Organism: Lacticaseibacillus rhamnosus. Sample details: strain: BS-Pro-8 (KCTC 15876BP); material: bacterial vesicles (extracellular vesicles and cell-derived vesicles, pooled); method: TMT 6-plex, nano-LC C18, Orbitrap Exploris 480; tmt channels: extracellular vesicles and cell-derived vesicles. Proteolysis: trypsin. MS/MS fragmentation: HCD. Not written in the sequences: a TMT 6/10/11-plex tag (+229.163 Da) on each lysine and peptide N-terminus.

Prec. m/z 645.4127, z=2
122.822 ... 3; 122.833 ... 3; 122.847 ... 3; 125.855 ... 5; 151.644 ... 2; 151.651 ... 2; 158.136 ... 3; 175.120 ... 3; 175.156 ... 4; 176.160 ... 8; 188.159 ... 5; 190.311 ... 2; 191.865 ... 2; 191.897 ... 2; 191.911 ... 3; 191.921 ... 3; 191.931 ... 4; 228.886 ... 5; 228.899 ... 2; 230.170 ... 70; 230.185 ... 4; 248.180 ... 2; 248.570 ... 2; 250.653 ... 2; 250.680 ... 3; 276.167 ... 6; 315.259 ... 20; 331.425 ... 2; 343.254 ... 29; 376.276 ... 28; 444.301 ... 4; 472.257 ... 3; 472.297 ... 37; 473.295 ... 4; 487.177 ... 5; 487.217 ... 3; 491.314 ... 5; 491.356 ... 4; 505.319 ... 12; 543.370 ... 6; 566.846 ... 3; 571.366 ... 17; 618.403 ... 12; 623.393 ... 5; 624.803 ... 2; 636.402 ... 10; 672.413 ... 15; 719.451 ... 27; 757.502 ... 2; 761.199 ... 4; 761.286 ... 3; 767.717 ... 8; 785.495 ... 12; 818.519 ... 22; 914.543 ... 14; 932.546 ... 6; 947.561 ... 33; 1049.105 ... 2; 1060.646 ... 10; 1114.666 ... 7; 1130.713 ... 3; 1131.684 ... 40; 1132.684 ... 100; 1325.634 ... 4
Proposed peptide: IEVTLEK
ID confidence: probable
Chemical formula: C53[13C]8H106N10[15N]2O17; Calculated mass: 1288.8008 Da; Precursor error: +7.8 ppm; Explained intensity: 54%; Cleavages seen: 6 of 6; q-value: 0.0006; Measured neutral mass: 1288.811 Da
Peak identities: intact tag = 230.170; a1 = 315.259; b1 = 343.254; y1 = 376.276; a2 = 444.301; b2 = 472.297; y2 = 505.319; a3 = 543.370; b3 = 571.366; y3 = 618.403; precursor-H2O++ = 636.402; b4 = 672.413; y4 = 719.451; a5 = 757.502; b5 = 785.495; y5 = 818.519; b6 = 914.543; y6 = 947.561